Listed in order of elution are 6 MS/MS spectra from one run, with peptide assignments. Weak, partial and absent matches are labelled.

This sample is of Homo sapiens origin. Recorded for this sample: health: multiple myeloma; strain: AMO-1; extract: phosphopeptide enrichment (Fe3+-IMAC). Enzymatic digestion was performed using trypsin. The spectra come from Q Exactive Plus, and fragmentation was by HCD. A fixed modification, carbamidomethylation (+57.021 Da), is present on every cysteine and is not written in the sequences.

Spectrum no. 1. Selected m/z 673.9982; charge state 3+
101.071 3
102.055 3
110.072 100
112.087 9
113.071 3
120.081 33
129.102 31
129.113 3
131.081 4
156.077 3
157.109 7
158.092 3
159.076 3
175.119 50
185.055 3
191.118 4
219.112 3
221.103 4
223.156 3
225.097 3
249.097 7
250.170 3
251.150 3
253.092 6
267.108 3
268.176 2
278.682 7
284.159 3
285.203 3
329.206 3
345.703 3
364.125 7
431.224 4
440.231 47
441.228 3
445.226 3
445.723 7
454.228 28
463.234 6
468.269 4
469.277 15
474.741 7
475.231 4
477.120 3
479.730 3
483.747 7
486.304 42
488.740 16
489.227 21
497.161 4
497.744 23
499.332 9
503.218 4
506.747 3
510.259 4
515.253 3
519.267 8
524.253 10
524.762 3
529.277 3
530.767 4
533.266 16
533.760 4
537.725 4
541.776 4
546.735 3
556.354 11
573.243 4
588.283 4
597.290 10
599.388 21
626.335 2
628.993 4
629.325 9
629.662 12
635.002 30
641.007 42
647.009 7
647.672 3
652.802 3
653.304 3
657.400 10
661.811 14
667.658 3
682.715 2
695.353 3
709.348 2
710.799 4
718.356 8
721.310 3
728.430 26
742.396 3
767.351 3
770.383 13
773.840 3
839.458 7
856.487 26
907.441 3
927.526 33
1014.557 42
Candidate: RKNS[Phospho]TGSGHSAQELPTIR at M+1
How sure: high
Other possibilities: RKNSTGS[Phospho]GHSAQELPTIR at M+1 [very low]; RKNST[Phospho]GSGHSAQELPTIR at M+1 [very low]
Positional isomers that this scan does not fully resolve.
Peaks accounted for, taking the likeliest candidate:
- y1, 175.119
- y4, 486.304
- y5, 599.388
- y6, 728.430
- y7, 856.487
- y8, 927.526
- y9, 1014.557
- b2, 285.203
- b9 2+, 503.218
- b10 2+, 546.735
- b13 2+, 710.799
- b14 2+, 767.351
- y1-H2O, 157.109
- y1-NH3, 158.092
- y4-NH3, 469.277
- y7-NH3, 839.458
- b2-NH3, 268.176
- b4-H3PO4, 468.269
- b6-H3PO4, 626.335
- b8-H3PO4, 770.383
- b9-H3PO4, 907.441
- b9-H3PO4 2+, 454.228
- b10-H3PO4 2+, 497.744
- b10-H2O 2+, 537.725
- b11-H3PO4 2+, 533.266
- b11-H2O 2+, 573.243
- b12-H3PO4 2+, 597.290
- b13-H3PO4 2+, 661.811
- b14-H3PO4 2+, 718.356
- a1, 129.113
- prec-H3PO4 3+, 641.007
- prec-H2O 3+, 667.658
- internal TG-CO, 131.081
- internal TG, 159.076
- internal HS, 225.097
- imm. Q, 101.071
- imm. E, 102.055
- imm. H, 110.072
- imm. R-NH3, 112.087

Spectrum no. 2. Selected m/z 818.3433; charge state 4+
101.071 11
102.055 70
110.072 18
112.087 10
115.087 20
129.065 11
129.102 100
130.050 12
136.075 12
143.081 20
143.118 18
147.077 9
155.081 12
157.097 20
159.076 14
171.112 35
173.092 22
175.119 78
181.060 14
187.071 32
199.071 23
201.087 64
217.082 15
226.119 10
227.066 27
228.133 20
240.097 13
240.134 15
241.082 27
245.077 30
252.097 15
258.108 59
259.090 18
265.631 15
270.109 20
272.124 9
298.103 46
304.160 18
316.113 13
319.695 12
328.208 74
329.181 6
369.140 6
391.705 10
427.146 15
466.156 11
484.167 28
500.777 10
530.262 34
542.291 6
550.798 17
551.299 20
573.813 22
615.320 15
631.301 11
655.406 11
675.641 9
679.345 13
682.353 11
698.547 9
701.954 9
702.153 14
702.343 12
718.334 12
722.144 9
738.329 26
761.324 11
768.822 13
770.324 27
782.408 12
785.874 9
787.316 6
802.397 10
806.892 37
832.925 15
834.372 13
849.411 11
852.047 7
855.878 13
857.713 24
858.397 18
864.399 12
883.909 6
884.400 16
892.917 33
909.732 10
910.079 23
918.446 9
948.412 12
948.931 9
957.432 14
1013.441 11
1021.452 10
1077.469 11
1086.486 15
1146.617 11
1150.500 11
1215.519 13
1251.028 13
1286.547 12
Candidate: EDAEGVAAEEEQEGDS[Phospho]GEQETGATDARPRR at M+1
How sure: moderate
Other possibilities: EDAEGVAAEEEQ[Deamidated]EGDS[Phospho]GEQETGATDARPRR [very low]
A deamidated peptide is hard to tell from a heavier isotope of the unmodified one.
Peaks accounted for, taking the likeliest candidate:
- y1, 175.119
- y5, 655.406
- y5 2+, 328.208
- y10 2+, 550.798
- y11 2+, 615.320
- y12 2+, 679.345
- y15 2+, 855.878
- b2, 245.077
- b3, 316.113
- y5-NH3 2+, 319.695
- y15-H3PO4 2+, 806.892
- y16-H3PO4 2+, 864.399
- y17-H3PO4 2+, 892.917
- y18-H3PO4 2+, 957.432
- y21-H3PO4 2+, 1150.500
- b2-H2O, 227.066
- b3-H2O, 298.103
- b4-H2O, 427.146
- b5-H2O, 484.167
- a1, 102.055
- a2, 217.082
- internal GVA, 228.133
- internal AEG-H2O, 240.097
- internal AEG, 258.108
- internal AAE, 272.124
- imm. Q, 101.071
- imm. R-NH3, 112.087
- y10 2+ isotope, 551.299

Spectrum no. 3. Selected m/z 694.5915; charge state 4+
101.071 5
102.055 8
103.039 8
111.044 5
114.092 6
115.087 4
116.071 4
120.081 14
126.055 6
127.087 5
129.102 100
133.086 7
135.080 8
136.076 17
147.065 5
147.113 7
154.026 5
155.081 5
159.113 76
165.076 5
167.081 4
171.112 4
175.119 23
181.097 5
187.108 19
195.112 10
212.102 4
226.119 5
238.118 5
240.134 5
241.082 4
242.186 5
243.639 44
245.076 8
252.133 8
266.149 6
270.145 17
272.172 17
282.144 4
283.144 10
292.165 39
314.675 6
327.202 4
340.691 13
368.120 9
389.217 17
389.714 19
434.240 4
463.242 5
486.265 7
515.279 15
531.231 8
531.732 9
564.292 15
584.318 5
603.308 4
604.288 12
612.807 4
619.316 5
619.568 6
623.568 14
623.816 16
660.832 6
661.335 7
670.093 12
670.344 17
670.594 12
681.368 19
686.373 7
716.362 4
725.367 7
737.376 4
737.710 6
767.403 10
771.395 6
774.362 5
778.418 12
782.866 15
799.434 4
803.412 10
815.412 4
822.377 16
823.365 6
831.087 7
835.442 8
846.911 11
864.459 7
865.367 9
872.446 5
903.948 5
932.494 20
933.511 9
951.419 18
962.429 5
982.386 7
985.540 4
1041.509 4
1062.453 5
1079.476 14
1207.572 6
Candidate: AKAADRLPN[Deamidated]LS[Phospho]SPSAEGPPGPPSGPAPR
How sure: moderate
Other possibilities: AKAADRLPNLSS[Phospho]PSAEGPPGPPSGPAPR at M+1 [very low]; AKAADRLPNLS[Phospho]SPSAEGPPGPPSGPAPR at M+1 [very low]
Peaks accounted for, taking the likeliest candidate:
- y1, 175.119
- y2, 272.172
- y6, 584.318
- y7, 681.368
- y8, 778.418
- y8 2+, 389.714
- y9, 835.442
- y10, 932.494
- y11 2+, 515.279
- b3-H2O 2+, 127.087
- prec-H3PO4 4+, 670.093
- imm. E, 102.055
- prec-H3PO4 4+ isotope, 670.344
- prec-H3PO4 4+ 2nd isotope, 670.594

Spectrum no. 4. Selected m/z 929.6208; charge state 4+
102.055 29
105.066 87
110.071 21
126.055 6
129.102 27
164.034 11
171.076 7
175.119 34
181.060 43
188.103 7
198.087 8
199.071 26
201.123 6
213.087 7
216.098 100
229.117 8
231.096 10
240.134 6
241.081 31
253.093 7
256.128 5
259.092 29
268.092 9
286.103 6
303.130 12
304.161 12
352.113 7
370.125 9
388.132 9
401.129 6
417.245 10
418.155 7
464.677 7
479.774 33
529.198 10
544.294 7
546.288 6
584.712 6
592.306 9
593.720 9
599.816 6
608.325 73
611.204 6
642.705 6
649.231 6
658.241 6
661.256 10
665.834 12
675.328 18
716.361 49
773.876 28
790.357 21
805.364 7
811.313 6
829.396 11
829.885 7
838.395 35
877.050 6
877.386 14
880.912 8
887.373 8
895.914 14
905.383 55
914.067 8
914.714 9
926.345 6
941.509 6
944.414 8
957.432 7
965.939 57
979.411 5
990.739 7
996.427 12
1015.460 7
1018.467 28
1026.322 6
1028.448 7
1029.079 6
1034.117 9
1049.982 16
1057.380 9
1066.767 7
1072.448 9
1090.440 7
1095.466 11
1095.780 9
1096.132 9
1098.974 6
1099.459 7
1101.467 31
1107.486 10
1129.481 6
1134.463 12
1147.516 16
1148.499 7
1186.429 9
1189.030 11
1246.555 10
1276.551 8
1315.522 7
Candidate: SQSDLDDQHDYDS[Phospho]VAS[Phospho]DEDTDQEPLRSTGATR at M+2
How sure: high
Other possibilities: SQSDLDDQHDY[Phospho]DSVAS[Phospho]DEDTDQEPLRSTGATR at M+2 [very low]
Positional isomers that this scan does not fully resolve.
Peaks accounted for, taking the likeliest candidate:
- y1, 175.119
- y6, 592.306
- y9 2+, 479.774
- y10 2+, 544.294
- y11 2+, 608.325
- y12 2+, 665.834
- y13 2+, 716.361
- y14 2+, 773.876
- y15 2+, 838.395
- y16 2+, 895.914
- y17 2+, 979.411
- b2, 216.098
- b3, 303.130
- b4, 418.155
- y9-NH3, 941.509
- y11-NH3 2+, 599.816
- y15-H2O 2+, 829.396
- y15-NH3 2+, 829.885
- y18-H3PO4 2+, 965.939
- y20-H3PO4 2+, 1098.974
- b2-H2O, 198.087
- b2-NH3, 199.071
- b3-NH3, 286.103
- b4-NH3, 401.129
- a2, 188.103
- imm. E, 102.055
- imm. H, 110.071

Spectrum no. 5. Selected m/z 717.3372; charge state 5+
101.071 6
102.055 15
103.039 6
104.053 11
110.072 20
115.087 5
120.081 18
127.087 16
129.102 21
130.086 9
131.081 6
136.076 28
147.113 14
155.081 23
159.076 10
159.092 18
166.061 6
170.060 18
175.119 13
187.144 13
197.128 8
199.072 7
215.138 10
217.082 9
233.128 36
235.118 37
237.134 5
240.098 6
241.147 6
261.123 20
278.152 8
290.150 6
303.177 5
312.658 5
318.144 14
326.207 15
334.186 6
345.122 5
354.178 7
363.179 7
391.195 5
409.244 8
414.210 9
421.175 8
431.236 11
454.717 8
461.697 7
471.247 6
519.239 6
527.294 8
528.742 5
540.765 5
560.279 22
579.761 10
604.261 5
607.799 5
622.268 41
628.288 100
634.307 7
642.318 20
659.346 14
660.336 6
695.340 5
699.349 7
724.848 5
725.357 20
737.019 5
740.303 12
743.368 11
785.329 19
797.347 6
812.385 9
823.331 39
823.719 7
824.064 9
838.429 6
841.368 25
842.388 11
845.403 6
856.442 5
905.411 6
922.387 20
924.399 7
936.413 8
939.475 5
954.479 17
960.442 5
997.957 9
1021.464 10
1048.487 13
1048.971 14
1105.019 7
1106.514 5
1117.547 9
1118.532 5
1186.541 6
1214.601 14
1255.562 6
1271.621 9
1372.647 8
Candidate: RTSS[Phospho]LDTITGPYLTGQWPRDPHVHYPSCMK at M+2
How sure: low
Other possibilities: RTS[Phospho]SLDTITGPYLTGQWPRDPHVHYPSCMK at M+2 [low]; RT[Phospho]SSLDTITGPYLTGQWPRDPHVHYPSCMK at M+2 [very low]
Positional isomers that this scan does not fully resolve.
Peaks accounted for, taking the likeliest candidate:
- y1, 147.113
- y2, 278.152
- y5, 622.268
- y6, 785.329
- y7, 922.387
- y7 2+, 461.697
- y8, 1021.464
- y9 2+, 579.761
- y10, 1255.562
- y10 2+, 628.288
- y13 2+, 812.385
- y14 2+, 905.411
- y16 2+, 997.957
- y17 2+, 1048.487
- y18 2+, 1105.019
- y18 3+, 737.019
- y19 2+, 1186.541
- y20 3+, 823.719
- b6, 740.303
- b7 2+, 421.175
- y1-H2O, 129.102
- y1-NH3, 130.086
- y2-NH3, 261.123
- y5-H2O, 604.261
- y15-H2O 2+, 960.442
- b4-H3PO4, 414.210
- b5-H3PO4, 527.294
- b6-H3PO4, 642.318
- b7-H3PO4, 743.368
- b7-H2O, 823.331
- b8-H3PO4, 856.442
- b8-H2O, 936.413
- b9-H2O 2+, 519.239
- internal GP-CO, 127.087
- internal TG-CO, 131.081
- internal GP, 155.081
- internal TG, 159.076
- internal TI-CO, 187.144
- internal TI-H2O, 197.128
- internal DT-H2O, 199.072
- internal TI, 215.138
- internal DT, 217.082
- internal PH, 235.118
- internal HV, 237.134
- internal GPY, 318.144
- internal PHV, 334.186
- internal PSC, 345.122
- internal PHVH, 471.247
- internal PHVHY, 634.307
- internal PYLTGQ, 660.336
- imm. Q, 101.071
- imm. M, 104.053
- imm. H, 110.072
- imm. Y, 136.076
- imm. W, 159.092

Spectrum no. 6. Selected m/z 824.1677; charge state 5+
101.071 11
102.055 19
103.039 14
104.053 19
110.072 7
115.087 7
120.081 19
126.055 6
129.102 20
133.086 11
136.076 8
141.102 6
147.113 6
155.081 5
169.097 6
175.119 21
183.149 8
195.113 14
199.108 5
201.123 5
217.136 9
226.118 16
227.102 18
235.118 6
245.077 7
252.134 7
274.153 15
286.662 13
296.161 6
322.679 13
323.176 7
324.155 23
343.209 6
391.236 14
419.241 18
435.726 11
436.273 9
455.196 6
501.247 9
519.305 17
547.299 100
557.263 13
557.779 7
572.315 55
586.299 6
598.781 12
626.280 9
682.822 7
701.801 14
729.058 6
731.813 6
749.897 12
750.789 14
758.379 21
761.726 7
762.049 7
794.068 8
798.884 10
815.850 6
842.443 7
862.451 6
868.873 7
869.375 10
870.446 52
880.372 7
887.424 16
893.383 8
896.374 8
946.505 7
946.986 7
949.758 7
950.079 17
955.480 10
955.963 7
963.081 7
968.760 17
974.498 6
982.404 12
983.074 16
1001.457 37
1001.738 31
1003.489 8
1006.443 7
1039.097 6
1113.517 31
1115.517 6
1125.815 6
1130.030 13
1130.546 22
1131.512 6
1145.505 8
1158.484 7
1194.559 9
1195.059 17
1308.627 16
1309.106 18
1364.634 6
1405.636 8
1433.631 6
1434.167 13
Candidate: RYVEPPEMIGPMLPEQFS[Phospho]DEVEPAT[Phospho]PEEGEPATQR at M+1
How sure: moderate
Other possibilities: RY[Phospho]VEPPEMIGPMLPEQFSDEVEPAT[Phospho]PEEGEPATQR at M+1 [very low]
Positional isomers that this scan does not fully resolve.
Peaks accounted for, taking the likeliest candidate:
- y1, 175.119
- y5, 572.315
- y5 2+, 286.662
- y7, 758.379
- y8, 887.424
- y10, 1113.517
- y10 2+, 557.263
- y13 2+, 731.813
- b3, 419.241
- b5 2+, 323.176
- y11-H3PO4 2+, 598.781
- y13-H3PO4, 1364.634
- y13-H3PO4 2+, 682.822
- internal EPP, 324.155
- internal PPEM, 455.196
- imm. Q, 101.071
- imm. E, 102.055
- imm. M, 104.053
- imm. F, 120.081
- imm. Y, 136.076